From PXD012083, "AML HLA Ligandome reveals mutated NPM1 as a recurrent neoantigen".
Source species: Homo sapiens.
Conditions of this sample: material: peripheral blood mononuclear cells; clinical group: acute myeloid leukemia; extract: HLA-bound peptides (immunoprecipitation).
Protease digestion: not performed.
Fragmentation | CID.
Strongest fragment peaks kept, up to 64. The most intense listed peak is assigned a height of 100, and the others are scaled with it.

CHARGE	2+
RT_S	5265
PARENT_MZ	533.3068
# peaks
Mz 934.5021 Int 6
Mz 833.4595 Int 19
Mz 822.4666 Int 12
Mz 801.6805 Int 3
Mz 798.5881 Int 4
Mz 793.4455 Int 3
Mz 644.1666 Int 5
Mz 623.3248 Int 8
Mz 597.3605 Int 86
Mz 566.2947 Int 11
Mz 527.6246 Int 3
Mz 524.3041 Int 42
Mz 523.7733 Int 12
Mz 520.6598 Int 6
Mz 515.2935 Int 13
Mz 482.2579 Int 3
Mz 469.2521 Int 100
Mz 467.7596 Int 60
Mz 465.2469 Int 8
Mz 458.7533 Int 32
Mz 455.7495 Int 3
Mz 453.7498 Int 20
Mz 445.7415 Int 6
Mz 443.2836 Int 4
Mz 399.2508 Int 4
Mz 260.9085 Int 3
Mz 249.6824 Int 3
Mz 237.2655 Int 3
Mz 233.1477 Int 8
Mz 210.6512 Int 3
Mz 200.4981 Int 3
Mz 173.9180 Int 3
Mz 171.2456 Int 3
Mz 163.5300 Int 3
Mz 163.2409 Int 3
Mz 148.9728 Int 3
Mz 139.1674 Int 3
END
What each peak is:
ion	m/z
y2+	233.1477
y4+	443.2836
y6+	597.3605
y9+	822.4666
b5+	469.2521
b6+	566.2947
b7+	623.3248
b9+	833.4595
b10+	934.5021
b10++	467.7596
b10-H2O++	458.7533
parent-H2O++	524.3041
Candidates, best first:
  RSPGAPGPLTL: 0.99
Modifications: none
Theoretical neutral mass: 1064.5978 Da
Intensity explained: 75%
Organism: Homo sapiens
Residues whose order the peaks leave open: R1-S2, P3-A5, P8-L9